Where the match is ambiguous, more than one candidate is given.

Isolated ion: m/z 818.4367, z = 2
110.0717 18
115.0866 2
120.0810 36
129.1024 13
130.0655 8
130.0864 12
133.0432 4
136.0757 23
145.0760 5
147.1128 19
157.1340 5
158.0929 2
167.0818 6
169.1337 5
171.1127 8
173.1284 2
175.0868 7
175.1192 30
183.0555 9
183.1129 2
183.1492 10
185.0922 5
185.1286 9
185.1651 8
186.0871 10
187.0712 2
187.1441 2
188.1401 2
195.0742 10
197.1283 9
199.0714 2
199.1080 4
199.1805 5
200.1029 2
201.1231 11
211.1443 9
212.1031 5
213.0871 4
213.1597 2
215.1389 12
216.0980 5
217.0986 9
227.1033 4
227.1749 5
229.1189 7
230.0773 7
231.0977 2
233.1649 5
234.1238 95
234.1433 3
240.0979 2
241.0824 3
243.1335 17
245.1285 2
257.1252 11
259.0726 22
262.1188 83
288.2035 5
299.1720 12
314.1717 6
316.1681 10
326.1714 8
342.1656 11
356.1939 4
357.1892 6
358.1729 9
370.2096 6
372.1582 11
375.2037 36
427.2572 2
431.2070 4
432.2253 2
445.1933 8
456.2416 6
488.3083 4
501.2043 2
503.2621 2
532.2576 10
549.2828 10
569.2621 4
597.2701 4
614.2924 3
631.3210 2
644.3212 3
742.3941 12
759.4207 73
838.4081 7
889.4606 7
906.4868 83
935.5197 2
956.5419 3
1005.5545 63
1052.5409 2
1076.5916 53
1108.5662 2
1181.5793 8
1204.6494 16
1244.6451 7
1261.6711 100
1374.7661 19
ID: NFIGQAVFPITC[Carbamidomethyl]LR (0.99)
PTMs: carbamidomethylation on C12 | Chemical formula: C75H118N20O19S | Monoisotopic mass: 1634.8603 Da | Precursor mass error: -0.9 ppm | Matched intensity: 68% | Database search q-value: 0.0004 | Species: Spodoptera frugiperda | Observed mass: 1634.859 Da | Stretches of unproven order: N1-F2, P9-I10, T11-C12
Explained peaks:
| m/z | ion |
|---|---|
| 120.0810 | Imm-F |
| 133.0432 | Imm-C(cam) |
| 158.0929 | y1-NH3 |
| 171.1127 | IG internal |
| 175.1192 | y1 |
| 183.1492 | PI-CO internal |
| 186.0871 | GQ internal |
| 187.1441 | IT-CO internal |
| 197.1283 | IT-H2O internal |
| 200.1029 | QA internal |
| 211.1443 | PI internal |
| 215.1389 | IT internal |
| 234.1238 | a2 |
| 245.1285 | FP internal |
| 257.1252 | GQA internal |
| 262.1188 | b2 |
| 288.2035 | y2 |
| 299.1720 | IGQ internal |
| 356.1939 | GQAV internal |
| 357.1892 | b3-H2O |
| 358.1729 | b3-NH3 |
| 370.2096 | IGQA internal |
| 375.2037 | b3 |
| 431.2070 | y3-NH3 |
| 432.2253 | b4 |
| 532.2576 | y4-NH3 |
| 549.2828 | y4 |
| 614.2924 | b6-NH3 |
| 631.3210 | b6 |
| 742.3941 | y6-NH3 |
| 759.4207 | y6 |
| 889.4606 | y7-NH3 |
| 906.4868 | y7 |
| 1005.5545 | y8 |
| 1076.5916 | y9 |
| 1204.6494 | y10 |
| 1244.6451 | y11-NH3 |
| 1261.6711 | y11 |
| 1374.7661 | y12 |

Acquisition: Species listed for the study: Spodoptera frugiperda and Trichoplusia ni. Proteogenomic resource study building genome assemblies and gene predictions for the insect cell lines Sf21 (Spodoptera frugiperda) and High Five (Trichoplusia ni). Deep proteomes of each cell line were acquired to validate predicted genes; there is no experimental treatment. Conditions of this sample: strain: Sf21; material: cells; extract: tryptic peptides, high pH reversed-phase prefractionated; method: MaxQuant Andromeda peak list, HCD FTMS. Digestion protease: trypsin. Charge deconvolution was applied to those fragments whose charge was readable.